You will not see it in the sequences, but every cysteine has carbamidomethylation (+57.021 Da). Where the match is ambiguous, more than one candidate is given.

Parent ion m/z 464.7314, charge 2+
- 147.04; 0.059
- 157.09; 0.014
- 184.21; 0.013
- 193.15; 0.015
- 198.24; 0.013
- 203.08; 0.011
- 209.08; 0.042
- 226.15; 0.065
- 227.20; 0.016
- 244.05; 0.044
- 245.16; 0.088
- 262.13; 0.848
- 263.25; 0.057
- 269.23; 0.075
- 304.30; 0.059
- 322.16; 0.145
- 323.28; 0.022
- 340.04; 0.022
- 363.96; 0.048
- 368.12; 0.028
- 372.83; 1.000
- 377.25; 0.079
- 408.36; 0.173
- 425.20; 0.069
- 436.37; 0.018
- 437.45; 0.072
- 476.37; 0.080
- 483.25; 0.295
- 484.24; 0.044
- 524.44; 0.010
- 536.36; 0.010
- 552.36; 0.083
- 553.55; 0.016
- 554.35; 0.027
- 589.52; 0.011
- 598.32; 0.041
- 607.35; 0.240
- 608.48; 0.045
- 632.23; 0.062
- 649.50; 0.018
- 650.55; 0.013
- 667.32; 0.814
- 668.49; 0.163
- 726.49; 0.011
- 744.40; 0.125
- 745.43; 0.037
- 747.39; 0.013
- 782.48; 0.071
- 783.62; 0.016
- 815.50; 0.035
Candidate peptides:
#1 LAHMVDDK: 0.99
Mods: none
Formula: C39H65N11O13S
Calculated mass: 927.4484 Da
Explained intensity: 79%
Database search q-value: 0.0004
From protein: DNA-directed RNA polymerase subunit beta (rpoB, P37870)
Position in protein: 1040-1047
Taxon: Bacillus subtilis
Order not shown by the fragments: none
Peaks accounted for: y1 = 147.04, y2 = 262.13, y3 = 377.25, y4 = 476.37, y5 = 607.35, y6 = 744.40, y6++ = 372.83, y7 = 815.50, y7++ = 408.36, b3 = 322.16, b5 = 552.36, b6 = 667.32, b7 = 782.48, y2-H2O = 244.05, y2-NH3 = 245.16, a4 = 425.20, b5 M+1 = 553.55, y5 M+1 = 608.48, b6 M+1 = 668.49, y6 M+1 = 745.43, b7 M+1 = 783.62

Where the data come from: Species: Bacillus subtilis subsp. subtilis str. 168. Sample conditions: strain: 168; material: cells; medium: LB; extract: anti-FLAG affinity pull-down, in-gel tryptic digest. Protease for the digest: trypsin. What were the spectra measured on? Q Exactive Plus. Fragments were measured at unit resolution, so match them within 0.5 m/z.